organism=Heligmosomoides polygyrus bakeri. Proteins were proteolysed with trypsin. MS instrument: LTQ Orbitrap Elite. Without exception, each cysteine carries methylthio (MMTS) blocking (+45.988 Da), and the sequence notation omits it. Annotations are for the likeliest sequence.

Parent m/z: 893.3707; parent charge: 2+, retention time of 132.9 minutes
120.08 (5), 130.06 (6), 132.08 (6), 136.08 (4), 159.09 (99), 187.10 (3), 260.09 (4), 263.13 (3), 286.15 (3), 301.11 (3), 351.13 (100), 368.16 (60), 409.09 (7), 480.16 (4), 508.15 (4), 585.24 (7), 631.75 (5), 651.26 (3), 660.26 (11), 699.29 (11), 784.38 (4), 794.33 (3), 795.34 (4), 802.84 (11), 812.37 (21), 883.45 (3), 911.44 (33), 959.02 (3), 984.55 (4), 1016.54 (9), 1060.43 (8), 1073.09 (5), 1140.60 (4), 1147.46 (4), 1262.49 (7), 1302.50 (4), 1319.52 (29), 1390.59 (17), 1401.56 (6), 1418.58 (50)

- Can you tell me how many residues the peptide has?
  15 residues long.

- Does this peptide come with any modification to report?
  Nope.

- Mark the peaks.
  {"120.08": "immonium F", "136.08": "immonium Y", "159.09": "immonium W", "260.09": "SDG internal", "286.15": "VW internal", "301.11": "b3", "368.16": "y2", "409.09": "CSDG internal", "585.24": "b5", "631.75": "b11++", "651.26": "b12-H2O++", "660.26": "b12++", "699.29": "b6", "784.38": "a7", "794.33": "b14-NH3++", "795.34": "b7-NH3", "802.84": "b14++", "812.37": "b7", "883.45": "a8", "911.44": "b8", "1060.43": "b9", "1147.46": "b10", "1262.49": "b11", "1302.50": "b12-NH3", "1319.52": "b12", "1390.59": "a13", "1401.56": "b13-NH3", "1418.58": "b13"}

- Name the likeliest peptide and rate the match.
  1. NGEFHNLVCSDGVWY (99%)

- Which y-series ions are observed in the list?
  y2.

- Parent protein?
  Sushi domain-containing protein (HPBE_LOCUS14078, A0A183FZB9), residues 62 to 76.